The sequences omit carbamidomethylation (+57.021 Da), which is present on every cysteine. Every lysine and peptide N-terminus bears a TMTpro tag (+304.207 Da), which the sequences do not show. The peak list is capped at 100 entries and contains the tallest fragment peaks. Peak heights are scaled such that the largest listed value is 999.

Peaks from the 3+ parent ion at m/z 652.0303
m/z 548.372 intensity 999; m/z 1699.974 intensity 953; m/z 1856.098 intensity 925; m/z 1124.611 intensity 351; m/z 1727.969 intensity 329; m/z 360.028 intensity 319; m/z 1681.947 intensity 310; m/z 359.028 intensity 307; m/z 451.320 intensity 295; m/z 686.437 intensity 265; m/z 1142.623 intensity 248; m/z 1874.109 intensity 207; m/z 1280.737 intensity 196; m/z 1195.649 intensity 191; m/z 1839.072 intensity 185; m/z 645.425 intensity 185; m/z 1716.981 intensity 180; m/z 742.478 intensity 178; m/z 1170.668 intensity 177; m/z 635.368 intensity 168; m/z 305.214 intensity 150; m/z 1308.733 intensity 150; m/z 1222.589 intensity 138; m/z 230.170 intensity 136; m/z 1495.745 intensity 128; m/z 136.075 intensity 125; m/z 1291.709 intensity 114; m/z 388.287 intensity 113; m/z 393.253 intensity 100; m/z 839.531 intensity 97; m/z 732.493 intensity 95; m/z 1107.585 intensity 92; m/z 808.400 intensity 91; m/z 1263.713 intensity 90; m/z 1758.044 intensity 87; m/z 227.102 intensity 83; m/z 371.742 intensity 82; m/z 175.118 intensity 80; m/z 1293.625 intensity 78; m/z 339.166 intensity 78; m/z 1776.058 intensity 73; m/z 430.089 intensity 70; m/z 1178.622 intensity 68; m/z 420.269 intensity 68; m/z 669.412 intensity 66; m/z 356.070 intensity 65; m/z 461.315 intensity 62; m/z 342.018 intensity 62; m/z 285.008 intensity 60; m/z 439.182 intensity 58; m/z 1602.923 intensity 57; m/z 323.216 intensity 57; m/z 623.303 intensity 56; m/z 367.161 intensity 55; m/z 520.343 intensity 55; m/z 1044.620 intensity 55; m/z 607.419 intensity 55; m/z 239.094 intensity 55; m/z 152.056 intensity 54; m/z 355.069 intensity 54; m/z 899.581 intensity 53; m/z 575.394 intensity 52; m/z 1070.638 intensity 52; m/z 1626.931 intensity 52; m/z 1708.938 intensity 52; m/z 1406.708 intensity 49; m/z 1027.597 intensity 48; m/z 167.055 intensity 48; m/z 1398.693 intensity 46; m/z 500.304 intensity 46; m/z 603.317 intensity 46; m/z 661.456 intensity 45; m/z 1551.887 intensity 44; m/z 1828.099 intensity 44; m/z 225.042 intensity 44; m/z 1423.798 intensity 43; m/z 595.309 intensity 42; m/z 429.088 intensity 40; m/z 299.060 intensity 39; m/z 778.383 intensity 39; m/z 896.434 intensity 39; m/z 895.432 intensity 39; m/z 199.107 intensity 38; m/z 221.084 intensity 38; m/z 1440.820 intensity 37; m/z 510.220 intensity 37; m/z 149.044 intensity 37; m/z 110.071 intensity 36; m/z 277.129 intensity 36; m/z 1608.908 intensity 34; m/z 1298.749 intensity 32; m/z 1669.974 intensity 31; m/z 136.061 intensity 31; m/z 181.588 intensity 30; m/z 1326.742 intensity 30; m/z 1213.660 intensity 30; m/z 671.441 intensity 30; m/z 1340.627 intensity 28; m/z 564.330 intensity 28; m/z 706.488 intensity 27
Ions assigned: 451.320 = y(1), 548.372 = y(2), 661.456 = y(3), 732.493 = y(4), 1170.668 = y(8), 461.315 = b(1), 1222.589 = b(7), 1293.625 = b(8), 1406.708 = b(9), 686.437 = b(3)-H3PO4, 1124.611 = b(7)-H3PO4, 1195.649 = b(8)-H3PO4, 1308.733 = b(9)-H3PO4, 439.182 = int. PPED, 510.220 = int. PPEDA, 623.303 = int. PPEDAI, 305.214 = intact tag
Top hit: RRS[+79.9663]PPEDAIPK
Probability: 99%
Modified residues: phosphorylation on S3
Elemental formula: C70[13C]14H143N20[15N]4O26P
Precursor error: -0.2 ppm
Protein: Regulator of chromosome condensation (Rcc1, Q8VE37)
Neutral mass: 1953.069 Da
Order taken from the database: R2-S3, P4-D7

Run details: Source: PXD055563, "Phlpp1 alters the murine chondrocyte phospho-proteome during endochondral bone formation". Sample source (organism): Mus musculus. Experimental condition: material: chondrocytes; extract: phosphopeptide enriched (Fe-NTA); fraction: 08. Enzyme used for proteolysis: trypsin. Run on Orbitrap Fusion Lumos.